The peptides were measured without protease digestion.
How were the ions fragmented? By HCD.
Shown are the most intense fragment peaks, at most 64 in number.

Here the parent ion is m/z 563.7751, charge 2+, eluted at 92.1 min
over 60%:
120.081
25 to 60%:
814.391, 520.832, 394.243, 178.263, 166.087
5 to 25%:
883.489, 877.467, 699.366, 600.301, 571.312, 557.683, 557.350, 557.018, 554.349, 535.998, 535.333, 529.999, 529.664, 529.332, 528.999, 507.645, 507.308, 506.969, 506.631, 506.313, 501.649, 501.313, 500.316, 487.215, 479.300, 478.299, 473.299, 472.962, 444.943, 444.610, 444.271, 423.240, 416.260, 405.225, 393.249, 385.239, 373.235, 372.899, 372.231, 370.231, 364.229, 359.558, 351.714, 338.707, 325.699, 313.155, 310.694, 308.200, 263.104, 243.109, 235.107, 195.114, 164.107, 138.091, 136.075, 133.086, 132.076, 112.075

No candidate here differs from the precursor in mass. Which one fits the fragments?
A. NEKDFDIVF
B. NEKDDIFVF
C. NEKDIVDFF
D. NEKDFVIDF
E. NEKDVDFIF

The answer is NEKDIVDFF, option C. How many b and y ions match? 2 for A, 2 for B, 6 for C, 2 for D and 2 for E.

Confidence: 99%
What each peak is:
imm F 120.081
y1 166.087
b4-H2O++ 235.107
y2 313.155
b4 487.215
b5 600.301
b6 699.366
b7 814.391